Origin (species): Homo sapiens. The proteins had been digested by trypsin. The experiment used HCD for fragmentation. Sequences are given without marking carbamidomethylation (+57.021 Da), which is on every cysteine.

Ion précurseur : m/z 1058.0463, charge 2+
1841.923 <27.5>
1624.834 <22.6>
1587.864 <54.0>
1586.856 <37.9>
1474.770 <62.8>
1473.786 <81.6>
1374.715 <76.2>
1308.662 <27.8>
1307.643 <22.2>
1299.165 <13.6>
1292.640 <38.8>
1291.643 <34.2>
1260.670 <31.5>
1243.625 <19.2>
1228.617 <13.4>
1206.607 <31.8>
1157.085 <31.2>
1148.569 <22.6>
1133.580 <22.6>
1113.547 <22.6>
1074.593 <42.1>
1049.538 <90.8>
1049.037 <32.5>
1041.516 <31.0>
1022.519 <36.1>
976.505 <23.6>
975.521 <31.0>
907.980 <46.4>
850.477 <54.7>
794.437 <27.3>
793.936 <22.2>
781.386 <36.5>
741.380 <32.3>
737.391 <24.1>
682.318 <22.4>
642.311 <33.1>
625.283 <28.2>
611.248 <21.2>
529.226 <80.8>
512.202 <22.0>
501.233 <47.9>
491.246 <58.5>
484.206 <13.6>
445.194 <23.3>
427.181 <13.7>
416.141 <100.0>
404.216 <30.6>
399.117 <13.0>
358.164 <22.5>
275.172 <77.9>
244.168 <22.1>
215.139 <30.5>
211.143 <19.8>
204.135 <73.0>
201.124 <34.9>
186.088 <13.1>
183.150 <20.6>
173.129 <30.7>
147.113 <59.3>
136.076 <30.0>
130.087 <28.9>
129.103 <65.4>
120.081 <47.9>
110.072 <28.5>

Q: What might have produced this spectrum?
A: ANDDIIVNWVNRTLSEAGK 99%

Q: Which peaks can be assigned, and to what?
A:
y1 147.11
y2 204.14
y3 275.17
y4 404.22
y5 491.25
y9 975.52
y10 1074.59
y11 1260.67
y12 1374.72
y13 1473.79
y13²⁺ 737.39
y14 1586.86
y14²⁺ 793.94
y15²⁺ 850.48
y18²⁺ 1022.52
b2 186.09
b4 416.14
b5 529.23
b6 642.31
b7 741.38
b14 1624.83
y1-H2O 129.10
y1-NH3 130.09
b4-NH3 399.12
b5-NH3 512.20
b6-NH3 625.28
a5 501.23
parent-H2O²⁺ 1049.04
parent-NH3²⁺ 1049.54
internal-LS-CO 173.13
internal-LS 201.12
internal-TL 215.14
y14²⁺+i 794.44
y14+i 1587.86

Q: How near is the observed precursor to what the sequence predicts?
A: Referenced to the computed m/z of 1058.0451, the error is +1.1 ppm.

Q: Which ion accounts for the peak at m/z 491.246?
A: The ion y5 accounts for m/z 491.246: the last 5 residues (SEAGK), charge 1+.